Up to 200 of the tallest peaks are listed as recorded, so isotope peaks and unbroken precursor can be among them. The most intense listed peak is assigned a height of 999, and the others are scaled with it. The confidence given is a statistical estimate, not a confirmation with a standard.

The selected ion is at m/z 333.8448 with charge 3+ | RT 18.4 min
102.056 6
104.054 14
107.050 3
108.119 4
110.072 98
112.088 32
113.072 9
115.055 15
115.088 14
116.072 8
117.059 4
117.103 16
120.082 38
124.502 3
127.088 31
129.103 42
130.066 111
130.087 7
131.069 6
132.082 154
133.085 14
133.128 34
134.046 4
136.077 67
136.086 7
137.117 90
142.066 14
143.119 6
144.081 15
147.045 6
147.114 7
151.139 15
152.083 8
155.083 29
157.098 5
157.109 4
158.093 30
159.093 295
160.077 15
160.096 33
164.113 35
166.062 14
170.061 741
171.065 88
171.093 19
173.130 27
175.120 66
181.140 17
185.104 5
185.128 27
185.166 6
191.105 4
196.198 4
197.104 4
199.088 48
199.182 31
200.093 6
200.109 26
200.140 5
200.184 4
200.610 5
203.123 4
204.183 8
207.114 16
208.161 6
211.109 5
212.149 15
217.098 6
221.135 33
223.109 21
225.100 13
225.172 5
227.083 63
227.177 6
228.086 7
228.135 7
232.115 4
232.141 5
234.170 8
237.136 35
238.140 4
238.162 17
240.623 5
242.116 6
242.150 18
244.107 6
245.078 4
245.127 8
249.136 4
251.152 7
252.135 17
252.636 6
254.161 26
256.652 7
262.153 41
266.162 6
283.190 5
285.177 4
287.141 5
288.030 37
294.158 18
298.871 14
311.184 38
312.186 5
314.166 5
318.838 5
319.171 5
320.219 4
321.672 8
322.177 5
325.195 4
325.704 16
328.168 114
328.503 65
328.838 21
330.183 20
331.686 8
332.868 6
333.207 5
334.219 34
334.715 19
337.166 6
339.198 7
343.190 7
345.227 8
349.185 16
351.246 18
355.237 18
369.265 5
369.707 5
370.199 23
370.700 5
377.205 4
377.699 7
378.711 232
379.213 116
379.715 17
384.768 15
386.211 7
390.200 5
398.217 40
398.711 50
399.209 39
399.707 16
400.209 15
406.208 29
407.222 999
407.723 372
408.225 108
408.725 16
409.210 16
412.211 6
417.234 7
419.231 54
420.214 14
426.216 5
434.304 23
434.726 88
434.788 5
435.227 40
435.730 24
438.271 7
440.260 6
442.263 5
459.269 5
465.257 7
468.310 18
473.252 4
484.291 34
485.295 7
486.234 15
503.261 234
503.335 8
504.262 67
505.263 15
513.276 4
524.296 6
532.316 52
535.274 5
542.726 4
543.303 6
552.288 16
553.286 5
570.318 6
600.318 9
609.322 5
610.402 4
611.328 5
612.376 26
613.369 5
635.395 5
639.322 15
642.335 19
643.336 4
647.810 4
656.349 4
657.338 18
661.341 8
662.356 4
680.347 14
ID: WGPRPGSSR [very high]
Modified residues: none | Error: +7.9 ppm | Explained intensity: 51% | Protein match: Protein PRRC2A (PRRC2A, P48634) | Species: Homo sapiens
Fragment annotation:
175.120 y1 +R
262.153 y2 +S
349.185 y3 +S
406.208 y4 +G
503.261 y5 +P
252.135 y5(2+)
330.183 y6(2+) +R
378.711 y7(2+) +P
407.222 y8(2+) +G
244.107 b2 +WG
249.136 b4(2+) +PR
157.109 y1-H2O
158.093 y1-NH3
245.127 y2-NH3
486.234 y5-NH3
642.335 y6-NH3
321.672 y6-NH3(2+)
369.707 y7-H2O(2+)
370.199 y7-NH3(2+)
398.217 y8-H2O(2+)
398.711 y8-NH3(2+)
240.623 b4-NH3(2+)
328.168 prec-NH3(3+)
127.088 int(GP-CO)
155.083 int(GP)
242.116 int(PGS)
254.161 int(PR)
311.184 int(GPR)
112.088 immonium R-NH3
159.093 immonium W
160.096 immonium W 13C
252.636 y5(2+) 13C
312.186 int(GPR) 13C
322.177 y6-NH3(2+) 13C
328.503 prec-NH3(3+) 13C
328.838 prec-NH3(3+) 13C2
370.700 y7-NH3(2+) 13C
379.213 y7(2+) 13C
379.715 y7(2+) 13C2
399.209 y8-NH3(2+) 13C
407.723 y8(2+) 13C
408.225 y8(2+) 13C2
408.725 y8(2+) 13C3
504.262 y5 13C
505.263 y5 13C2
643.336 y6-NH3 13C

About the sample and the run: Material from Homo sapiens was analysed. Experimental condition: extract: whole proteome; method: triplex SILAC (light/medium/heavy), basic reversed-phase fractionation, Q Exactive; silac mix: light DMSO, medium lenalidomide 1 uM, heavy lenalidomide 10 uM; fraction: 23. The digesting enzyme was trypsin. The fragmentation method was HCD.